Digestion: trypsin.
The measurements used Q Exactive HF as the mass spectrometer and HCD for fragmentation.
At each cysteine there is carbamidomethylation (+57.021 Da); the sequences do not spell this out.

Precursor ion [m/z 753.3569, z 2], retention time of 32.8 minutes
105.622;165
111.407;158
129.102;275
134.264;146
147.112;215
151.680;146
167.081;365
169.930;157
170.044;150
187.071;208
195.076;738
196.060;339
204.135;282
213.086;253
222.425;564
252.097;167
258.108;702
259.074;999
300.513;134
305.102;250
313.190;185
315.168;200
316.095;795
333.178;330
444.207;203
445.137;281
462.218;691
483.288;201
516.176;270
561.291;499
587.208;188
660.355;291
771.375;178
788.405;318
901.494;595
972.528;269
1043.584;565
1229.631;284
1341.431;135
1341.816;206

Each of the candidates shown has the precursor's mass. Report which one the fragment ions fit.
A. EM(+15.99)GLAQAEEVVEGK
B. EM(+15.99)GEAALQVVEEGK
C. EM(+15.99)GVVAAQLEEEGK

B, EM(+15.99)GEAALQVVEEGK.

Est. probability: 90%
Peak assignments: 259.074: b2-H2O, 316.095: b3-H2O, 258.108: internal GEA, 462.218: y4, 901.494: y8, 1043.584: y10, 561.291: y5, 333.178: y3, 788.405: y7, 660.355: y6, 1229.631: y12, 204.135: y2, 445.137: b4-H2O, 129.102: y1-H2O, 516.176: b5-H2O, 972.528: y9, 213.086: b2-CH4SO, 147.112: y1, 187.071: internal GE, 444.207: y4-H2O, 315.168: y3-H2O, 587.208: b6-H2O, 771.375: y7-NH3